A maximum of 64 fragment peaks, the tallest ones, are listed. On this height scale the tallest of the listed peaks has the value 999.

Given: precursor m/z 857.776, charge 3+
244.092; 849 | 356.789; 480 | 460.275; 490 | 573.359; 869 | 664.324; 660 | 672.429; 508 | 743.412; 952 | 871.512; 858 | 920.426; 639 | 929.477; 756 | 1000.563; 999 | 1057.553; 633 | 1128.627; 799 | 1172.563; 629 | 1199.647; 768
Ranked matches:
  IPAVGFGTWQDAEAQEQAVLEAIK [90%]
Calculated monoisotopic mass: 2570.3017 Da
Backbone bonds with an ion: 11 of 23
Residues the ladder does not order: I1-T8, A12-E13, Q17-A18, E21-K24
Ion assignments:
mz,ion
244.092,int(QD)
460.275,y4
573.359,y5
672.429,y6
743.412,b8
871.512,y8
929.477,b9
1000.563,y9
1057.553,b10
1128.627,y10
1172.563,b11
1199.647,y11

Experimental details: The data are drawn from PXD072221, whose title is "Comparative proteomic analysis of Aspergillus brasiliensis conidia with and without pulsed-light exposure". The sample was obtained from Aspergillus brasiliensis CBS 101740. The peptides result from digestion with trypsin. The experiment used Q Exactive HF as its mass spectrometer.